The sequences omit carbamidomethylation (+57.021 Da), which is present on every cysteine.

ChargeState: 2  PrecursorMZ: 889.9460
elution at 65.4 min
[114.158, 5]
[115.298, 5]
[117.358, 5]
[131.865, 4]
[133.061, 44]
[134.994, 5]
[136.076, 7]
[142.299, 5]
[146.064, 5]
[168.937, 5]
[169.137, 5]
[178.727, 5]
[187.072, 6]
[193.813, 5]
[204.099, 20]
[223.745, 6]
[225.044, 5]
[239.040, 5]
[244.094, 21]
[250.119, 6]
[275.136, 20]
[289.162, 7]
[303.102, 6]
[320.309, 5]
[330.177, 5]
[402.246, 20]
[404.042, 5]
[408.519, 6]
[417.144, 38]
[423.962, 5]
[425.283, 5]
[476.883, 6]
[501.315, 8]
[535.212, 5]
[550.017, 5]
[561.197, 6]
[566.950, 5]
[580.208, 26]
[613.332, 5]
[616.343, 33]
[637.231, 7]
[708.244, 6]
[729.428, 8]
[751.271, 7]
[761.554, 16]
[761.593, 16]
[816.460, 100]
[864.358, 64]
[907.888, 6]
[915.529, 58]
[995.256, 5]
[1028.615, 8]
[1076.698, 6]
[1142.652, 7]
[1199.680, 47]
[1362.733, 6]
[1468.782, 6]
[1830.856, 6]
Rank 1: [+42.0106]-MENYGNLVSLDVLNR, 0.99
PTMs: acetylation on the N-terminus
Elemental formula: C76H123N21O26S
Mass error: +5.9 ppm
Matched intensity: 62%
Cleavages seen: 12 of 14
Protein: Zinc finger protein 189 (ZNF189, O75820)
Position in protein: 44-58
Organism: Homo sapiens
Measured neutral mass: 1777.877 Da
Stretches of unproven order: M1-E2, N14-R15
Peak identities:
ion	m/z
y2	289.162
y3	402.246
y4	501.315
y5	616.343
y6	729.428
y7	816.460
y8	915.529
y9	1028.615
y10	1142.652
y11	1199.680
y12	1362.733
b2	303.102
b3	417.144
b4	580.208
b5	637.231
b6	751.271
b7	864.358
a1	146.064
int. EN	244.094
imm. Y	136.076

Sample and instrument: The sample analysed here came from Homo sapiens. Precursor fragmentation: HCD.